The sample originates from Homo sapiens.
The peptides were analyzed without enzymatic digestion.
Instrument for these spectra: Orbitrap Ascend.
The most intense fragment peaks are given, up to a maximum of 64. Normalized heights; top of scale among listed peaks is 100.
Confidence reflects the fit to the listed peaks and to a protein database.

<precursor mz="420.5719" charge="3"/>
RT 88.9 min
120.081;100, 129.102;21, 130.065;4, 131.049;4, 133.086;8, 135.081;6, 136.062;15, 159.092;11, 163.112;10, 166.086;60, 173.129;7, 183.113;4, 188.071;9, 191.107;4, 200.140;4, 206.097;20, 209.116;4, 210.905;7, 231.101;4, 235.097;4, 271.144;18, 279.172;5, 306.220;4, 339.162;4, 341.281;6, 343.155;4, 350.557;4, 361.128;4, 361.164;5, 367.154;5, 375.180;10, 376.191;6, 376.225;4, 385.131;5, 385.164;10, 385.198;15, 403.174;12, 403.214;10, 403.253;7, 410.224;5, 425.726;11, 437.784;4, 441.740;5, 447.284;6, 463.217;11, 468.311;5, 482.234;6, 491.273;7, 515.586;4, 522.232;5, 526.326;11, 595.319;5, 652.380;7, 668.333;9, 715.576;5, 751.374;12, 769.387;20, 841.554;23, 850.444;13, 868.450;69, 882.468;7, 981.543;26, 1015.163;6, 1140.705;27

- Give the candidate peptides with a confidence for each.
  KTHDSVTVLLF [99%]

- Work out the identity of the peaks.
  166.086: y1
279.172: y2
482.234: b4
668.333: b6
769.387: b7
385.198: b7++
868.450: b8
981.543: b9
491.273: b9++
751.374: b7-H2O
376.191: b7-H2O++
850.444: b8-H2O
425.726: b8-H2O++
120.081: imm(F)

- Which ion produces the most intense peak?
  The peak at m/z 120.081 is imm(F): the immonium ion of phenylalanine.

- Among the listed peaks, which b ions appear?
  b4, b6, b7, b8 and b9.

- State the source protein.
  Uridine diphosphate glucose pyrophosphatase NUDT14 (NUDT14, O95848), residues 38 to 48.